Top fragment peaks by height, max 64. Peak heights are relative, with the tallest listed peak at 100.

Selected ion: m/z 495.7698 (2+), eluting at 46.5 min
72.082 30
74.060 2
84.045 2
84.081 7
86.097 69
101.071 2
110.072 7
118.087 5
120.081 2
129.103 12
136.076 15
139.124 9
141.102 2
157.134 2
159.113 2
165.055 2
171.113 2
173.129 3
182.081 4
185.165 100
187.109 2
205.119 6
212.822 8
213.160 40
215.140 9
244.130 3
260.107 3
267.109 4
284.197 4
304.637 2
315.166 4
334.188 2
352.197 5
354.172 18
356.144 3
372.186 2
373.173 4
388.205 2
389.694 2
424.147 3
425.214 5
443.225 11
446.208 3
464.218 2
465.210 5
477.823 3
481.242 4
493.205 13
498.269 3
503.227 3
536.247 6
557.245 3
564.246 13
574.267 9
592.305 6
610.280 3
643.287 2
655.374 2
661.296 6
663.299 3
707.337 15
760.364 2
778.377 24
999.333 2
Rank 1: VIADKQMSV
Match confidence: 99%
Modified residues: none
Matched intensity: 66%
Backbone bonds with an ion: 7 of 8
Protein match: Cytoplasmic dynein 1 heavy chain 1 (DYNC1H1, Q14204)
Organism: Homo sapiens
Order not fixed by the main ion series: V1-I2
Peak annotations: 72.082 is immonium V, 84.045 is immonium Q-17, 84.081 is immonium K-17, 86.097 is immonium L/I, 101.071 is immonium Q, 118.087 is y1, 185.165 is a2, 187.109 is y2-18, 205.119 is y2, 213.160 is b2, 244.130 is internal DK, 260.107 is internal QM, 284.197 is b3, 315.166 is internal ADK, 354.172 is y6^2, 372.186 is internal DKQ, 389.694 is y7^2, 443.225 is internal ADKQ, 446.208 is y4-18, 464.218 is y4, 503.227 is internal DKQM, 592.305 is y5, 655.374 is b6, 707.337 is y6, 760.364 is y7-18, 778.377 is y7

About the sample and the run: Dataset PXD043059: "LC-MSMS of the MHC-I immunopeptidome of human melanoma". The sample was obtained from Homo sapiens. Sample conditions: extract: MHC class I immunoprecipitated peptides. Digestion protocol: none (no protease). For these measurements the instrument was orbitrap.